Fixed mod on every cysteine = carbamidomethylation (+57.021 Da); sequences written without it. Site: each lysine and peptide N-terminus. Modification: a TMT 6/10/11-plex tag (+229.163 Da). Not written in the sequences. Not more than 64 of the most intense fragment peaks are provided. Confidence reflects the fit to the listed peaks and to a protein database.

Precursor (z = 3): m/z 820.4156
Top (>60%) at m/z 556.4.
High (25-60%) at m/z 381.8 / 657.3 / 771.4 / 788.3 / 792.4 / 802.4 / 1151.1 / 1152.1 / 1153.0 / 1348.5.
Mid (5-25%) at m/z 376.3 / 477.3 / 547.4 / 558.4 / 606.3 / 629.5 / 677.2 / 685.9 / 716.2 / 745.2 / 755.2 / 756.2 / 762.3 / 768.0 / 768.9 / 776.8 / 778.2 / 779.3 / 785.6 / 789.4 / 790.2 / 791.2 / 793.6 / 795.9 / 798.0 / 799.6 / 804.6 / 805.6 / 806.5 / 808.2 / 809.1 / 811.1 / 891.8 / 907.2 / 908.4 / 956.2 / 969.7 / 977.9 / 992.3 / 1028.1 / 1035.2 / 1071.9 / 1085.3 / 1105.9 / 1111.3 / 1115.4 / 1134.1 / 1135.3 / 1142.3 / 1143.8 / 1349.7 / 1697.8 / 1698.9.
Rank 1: SSGSETEQVVDFSDRETK
Chance of being right: 0.99
Modifications: only the fixed ones | Calculated mass: 2458.2229 Da | Mass error: +0.8 ppm | Bonds covered: 12 of 17 | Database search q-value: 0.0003
Labelled peaks: y1 376.3, y4^2 381.8, y2 477.3, y7^2 556.4, y3 606.3, b5 677.2, y16^3 685.9, y4-17 745.2, y4 762.3, y11-18^2 768.0, y11^2 776.8, b6 778.2, y13^2 891.8, b7 907.2, y14^2 956.2, b16^2 992.3, y16^2 1028.1, b8 1035.2, y17^2 1071.9, y7 1111.3, b11 1348.5, b14 1697.8, b14 13C 1698.9

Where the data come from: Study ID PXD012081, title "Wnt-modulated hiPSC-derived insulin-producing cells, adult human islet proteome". Sample: Homo sapiens. enzyme=trypsin. Fragmentation by CID; spectra measured on Orbitrap Fusion. Fragment m/z values are accurate only to about 0.5.